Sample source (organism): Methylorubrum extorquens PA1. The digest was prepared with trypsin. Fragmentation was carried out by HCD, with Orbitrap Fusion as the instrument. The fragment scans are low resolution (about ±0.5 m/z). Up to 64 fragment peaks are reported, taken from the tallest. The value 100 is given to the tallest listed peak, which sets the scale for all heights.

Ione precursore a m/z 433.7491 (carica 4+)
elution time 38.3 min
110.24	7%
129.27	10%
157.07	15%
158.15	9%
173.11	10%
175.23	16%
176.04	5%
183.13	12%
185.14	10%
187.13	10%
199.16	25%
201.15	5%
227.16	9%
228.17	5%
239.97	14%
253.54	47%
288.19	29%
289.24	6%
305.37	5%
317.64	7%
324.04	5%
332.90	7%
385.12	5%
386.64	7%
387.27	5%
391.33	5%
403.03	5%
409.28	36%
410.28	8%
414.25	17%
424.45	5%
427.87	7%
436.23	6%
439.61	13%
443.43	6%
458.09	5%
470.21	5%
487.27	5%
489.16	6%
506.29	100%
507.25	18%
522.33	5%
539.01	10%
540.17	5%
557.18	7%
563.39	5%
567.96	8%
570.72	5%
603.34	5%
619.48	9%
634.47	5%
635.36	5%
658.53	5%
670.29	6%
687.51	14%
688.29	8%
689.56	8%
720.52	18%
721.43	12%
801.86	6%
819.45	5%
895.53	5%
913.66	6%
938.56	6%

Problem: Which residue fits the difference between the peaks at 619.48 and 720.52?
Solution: gap=101.04; residue=threonine (T); residue mass=101.05

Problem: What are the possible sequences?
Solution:
1. ILAEKGDSVVTLPPHR [almost certain]

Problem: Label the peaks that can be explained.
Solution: 506.29 [y4], 253.54 [y4^2], 409.28 [y3], 199.16 [a2], 507.25 [y4 M+1], 720.52 [y6], 175.23 [y1], 227.16 [b2], 619.48 [y5], 410.28 [y3 M+1], 110.24 [imm. H], 913.66 [b9], 895.53 [b9-H2O], 391.33 [y3-H2O]

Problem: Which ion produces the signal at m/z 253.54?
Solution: m/z 253.54 is y4^2: the last 4 residues (PPHR), charge 2+.